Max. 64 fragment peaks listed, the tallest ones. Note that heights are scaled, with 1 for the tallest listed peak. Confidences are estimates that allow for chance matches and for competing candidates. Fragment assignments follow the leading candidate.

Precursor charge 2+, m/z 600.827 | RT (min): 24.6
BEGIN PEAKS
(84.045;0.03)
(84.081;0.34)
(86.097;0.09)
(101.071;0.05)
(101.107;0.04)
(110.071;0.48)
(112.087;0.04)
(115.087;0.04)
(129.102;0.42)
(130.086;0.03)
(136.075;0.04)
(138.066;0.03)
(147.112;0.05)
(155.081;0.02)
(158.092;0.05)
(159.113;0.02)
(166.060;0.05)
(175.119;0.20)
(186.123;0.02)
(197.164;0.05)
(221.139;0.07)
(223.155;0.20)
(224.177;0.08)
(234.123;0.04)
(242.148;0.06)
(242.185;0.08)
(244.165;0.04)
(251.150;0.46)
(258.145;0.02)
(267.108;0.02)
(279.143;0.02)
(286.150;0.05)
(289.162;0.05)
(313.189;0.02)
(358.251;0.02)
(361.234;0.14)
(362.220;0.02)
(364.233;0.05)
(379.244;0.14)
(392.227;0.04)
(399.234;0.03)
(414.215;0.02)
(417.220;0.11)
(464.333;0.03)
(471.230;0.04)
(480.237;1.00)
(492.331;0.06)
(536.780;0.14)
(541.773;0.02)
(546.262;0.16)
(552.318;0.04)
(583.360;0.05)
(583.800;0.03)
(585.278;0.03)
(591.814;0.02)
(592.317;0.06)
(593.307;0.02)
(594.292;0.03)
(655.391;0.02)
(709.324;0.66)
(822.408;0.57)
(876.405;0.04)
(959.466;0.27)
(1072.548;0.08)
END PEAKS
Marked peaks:
84.05: immonium E-H2O
84.08: immonium K-NH3
86.10: immonium L/I
101.07: immonium Q
101.11: a1
110.07: immonium H
112.09: immonium R-NH3
136.08: immonium Y
158.09: y1-NH3
175.12: y1
223.16: internal LH-CO
224.18: b2-H2O
242.19: b2
251.15: internal LH
289.16: y3
361.23: b3-H2O
362.22: b3-NH3
364.23: internal LHL
379.24: b3
414.22: internal HLY
417.22: y4
464.33: a4
471.23: y8-H2O²⁺
480.24: y8²⁺
492.33: b4
536.78: y9²⁺
546.26: y5
592.32: prec-NH3²⁺
655.39: b5
709.32: y6
822.41: y7
959.47: y8
1072.55: y9
ID: KLHLYEQGGR (confident, 99%)
Modified residues: none
Elemental formula: C53H85N17O15
Calculated mass: 1199.6411 Da
Explained intensity: 80%
Source protein: Ubinuclein-1 (UBN1, Q9NPG3)
Taxon: Homo sapiens
Residues whose order the peaks leave open: none

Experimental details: The sample is from Homo sapiens. Conditions of this sample: strain: K562; treatment: none (nuclear proteome); extract: nuclear extract, FASP digest; method: label-free, SAX fractionation; fraction: SAX pH 11. Digestion enzyme: trypsin. The fragmentation method was HCD.